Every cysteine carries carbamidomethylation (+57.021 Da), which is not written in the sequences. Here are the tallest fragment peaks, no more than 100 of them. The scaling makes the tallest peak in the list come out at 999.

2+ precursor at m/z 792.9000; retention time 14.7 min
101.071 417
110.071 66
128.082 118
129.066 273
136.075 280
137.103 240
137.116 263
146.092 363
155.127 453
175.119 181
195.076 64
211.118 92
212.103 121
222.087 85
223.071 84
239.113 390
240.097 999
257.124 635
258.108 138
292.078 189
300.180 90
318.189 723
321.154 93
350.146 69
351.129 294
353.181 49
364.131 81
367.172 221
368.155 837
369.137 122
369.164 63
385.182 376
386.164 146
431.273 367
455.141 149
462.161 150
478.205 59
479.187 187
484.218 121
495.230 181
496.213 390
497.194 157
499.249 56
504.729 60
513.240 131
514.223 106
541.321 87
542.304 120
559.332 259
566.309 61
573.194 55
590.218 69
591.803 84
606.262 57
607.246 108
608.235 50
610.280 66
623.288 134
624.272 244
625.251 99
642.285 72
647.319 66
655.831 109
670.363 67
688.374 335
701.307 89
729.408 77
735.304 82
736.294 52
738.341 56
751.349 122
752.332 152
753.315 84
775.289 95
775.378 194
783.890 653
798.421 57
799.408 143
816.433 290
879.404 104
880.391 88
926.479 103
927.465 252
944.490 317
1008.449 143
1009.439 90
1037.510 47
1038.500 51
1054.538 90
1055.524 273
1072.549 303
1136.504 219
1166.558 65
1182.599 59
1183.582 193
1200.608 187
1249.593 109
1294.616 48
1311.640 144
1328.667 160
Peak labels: nothing assigned
Assignment: unassigned
Observed mass: 1583.785 Da

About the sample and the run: The sample analysed here came from Homo sapiens. Sample details: strain: HEK293; material: cells; extract: total proteome; method: SILAC labelling; fraction: 08. Fragmentation by HCD.